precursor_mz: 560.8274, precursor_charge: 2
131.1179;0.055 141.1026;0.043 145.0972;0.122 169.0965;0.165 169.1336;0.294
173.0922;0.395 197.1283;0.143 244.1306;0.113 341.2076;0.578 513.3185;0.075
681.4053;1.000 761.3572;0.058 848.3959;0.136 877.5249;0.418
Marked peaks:
m/z 513.3185: y(5)
m/z 681.4053: y(7)
m/z 341.2076: y(7)(2+)
m/z 877.5249: y(9)
m/z 173.0922: b(2)
m/z 244.1306: b(3)
m/z 145.0972: a(2)
m/z 141.1026: AP-CO internal
m/z 169.0965: AP internal
m/z 169.1336: PV-CO internal
m/z 197.1283: PV internal
Peptide matches:
  TAAPVPAAAPVR | 90%
PTMs: none; Calculated mass: 1119.6400 Da; Precursor mass error: +0.2 ppm; Explained intensity: 93%; Backbone bonds with an ion: 4 of 11; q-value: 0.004; Order taken from the database: T1-A2, P4-V5, P6-A7, A8-R12

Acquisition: Experimental condition: organism: Medusavirus; material: purified virus particles; extract: whole virion proteins, tryptic digest; genome: AP018495. Peptides were generated by digestion with trypsin. Measured on Q Exactive Plus.